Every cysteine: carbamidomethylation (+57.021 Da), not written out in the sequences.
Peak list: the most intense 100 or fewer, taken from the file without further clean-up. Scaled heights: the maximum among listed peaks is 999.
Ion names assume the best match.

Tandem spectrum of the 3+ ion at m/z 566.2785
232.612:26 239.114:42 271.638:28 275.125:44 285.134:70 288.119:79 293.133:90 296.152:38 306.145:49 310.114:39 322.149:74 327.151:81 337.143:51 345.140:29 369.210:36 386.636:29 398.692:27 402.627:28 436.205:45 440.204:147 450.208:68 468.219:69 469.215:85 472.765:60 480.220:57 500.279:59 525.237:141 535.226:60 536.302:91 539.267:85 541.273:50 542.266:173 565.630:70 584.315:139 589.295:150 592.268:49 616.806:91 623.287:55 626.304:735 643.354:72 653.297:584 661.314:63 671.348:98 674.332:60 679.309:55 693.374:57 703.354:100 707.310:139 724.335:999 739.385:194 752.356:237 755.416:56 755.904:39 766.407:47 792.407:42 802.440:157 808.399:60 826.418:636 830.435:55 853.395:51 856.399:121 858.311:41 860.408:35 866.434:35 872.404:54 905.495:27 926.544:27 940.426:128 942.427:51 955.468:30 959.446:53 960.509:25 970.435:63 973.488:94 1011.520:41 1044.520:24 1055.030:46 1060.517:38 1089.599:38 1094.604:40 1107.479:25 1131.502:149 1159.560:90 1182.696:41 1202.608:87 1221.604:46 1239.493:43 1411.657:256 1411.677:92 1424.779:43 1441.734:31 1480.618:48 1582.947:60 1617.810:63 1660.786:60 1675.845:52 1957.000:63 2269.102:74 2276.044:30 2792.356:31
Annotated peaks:
y2+ +HH 293.133
y3+ +F 440.204
y4+ +V 539.267
y5+ +S 626.304
y6+ +L 739.385
y7+ +S 826.418
y8+ +F 973.488
y9+ +A 1044.520
b2+ +TH 239.114
b4+ +TQ 468.219
b5+ +G 525.237
b6+ +Q 653.297
b6++ 327.151
b7+ +A 724.335
b8++ +F 436.205
y2-H2O+ 275.125
y7-H2O+ 808.399
y8-H2O+ 955.468
b3-H2O+ 322.149
b4-H2O+ 450.208
b7-NH3+ 707.310
b8-H2O+ 853.395
b9-H2O+ 940.426
int(FH) 285.134
int(AFS) 306.145
Likeliest peptide: THTQGQAFSLSVFHH
Probability correct: 0.98
Elemental formula: C76H109N23O22
Monoisotopic mass: 1695.8118 Da
Intensity explained: 49%
Backbone bonds with an ion: 11 of 14
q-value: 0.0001
From protein: 116 kDa U5 small nuclear ribonucleoprotein component (Eftud2, O08810)
Protein positions: 888-902
Precursor neutral mass: 1695.814 Da
Specificity: one end was not made by the enzyme
Order taken from the database: T1-H2, T3-Q4

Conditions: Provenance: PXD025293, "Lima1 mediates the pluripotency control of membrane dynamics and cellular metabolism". This one is from Mus musculus. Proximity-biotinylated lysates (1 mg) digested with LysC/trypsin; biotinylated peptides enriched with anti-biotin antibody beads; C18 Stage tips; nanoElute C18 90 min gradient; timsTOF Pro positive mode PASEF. Sample details: treatment: proximity-dependent biotinylation of Lima1 interactors; extract: anti-biotin antibody enrichment of biotinylated peptides. Digestion protease: trypsin. Recorded on timsTOF Pro. The software merged each recognised isotope cluster into one peak at charge 1.